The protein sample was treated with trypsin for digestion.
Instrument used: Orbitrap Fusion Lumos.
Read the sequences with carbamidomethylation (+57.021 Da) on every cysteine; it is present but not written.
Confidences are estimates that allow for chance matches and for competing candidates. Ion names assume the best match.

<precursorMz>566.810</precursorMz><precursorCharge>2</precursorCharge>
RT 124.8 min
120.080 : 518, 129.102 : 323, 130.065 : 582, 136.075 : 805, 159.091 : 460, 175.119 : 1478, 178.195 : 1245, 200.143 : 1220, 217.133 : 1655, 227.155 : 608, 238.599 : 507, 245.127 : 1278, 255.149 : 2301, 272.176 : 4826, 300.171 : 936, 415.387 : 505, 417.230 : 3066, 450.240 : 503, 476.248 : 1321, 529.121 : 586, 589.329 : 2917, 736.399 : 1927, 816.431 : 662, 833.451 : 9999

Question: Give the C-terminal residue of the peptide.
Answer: That is arginine (R).

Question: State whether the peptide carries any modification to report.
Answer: No.

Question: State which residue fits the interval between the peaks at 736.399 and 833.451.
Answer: That is a gap of 97.052, so it matches proline (P) (residue mass 97.053).

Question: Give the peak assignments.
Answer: [(175.119, "y1 +R"), (476.248, "y4 +SVD"), (589.329, "y5 +L"), (736.399, "y6 +F"), (833.451, "y7 +P"), (417.230, "y7²⁺"), (300.171, "b2 +WL"), (816.431, "y7-NH3"), (272.176, "a2"), (217.133, "internal PF-CO"), (245.127, "internal PF"), (120.080, "Imm-F"), (159.091, "Imm-W")]

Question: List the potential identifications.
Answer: WLPFLSVDR
Confidence: 99%
Also possible: none

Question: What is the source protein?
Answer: C-C chemokine receptor type 1 (CCR1, P32246), residues 327 to 335.

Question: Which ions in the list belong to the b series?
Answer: b2.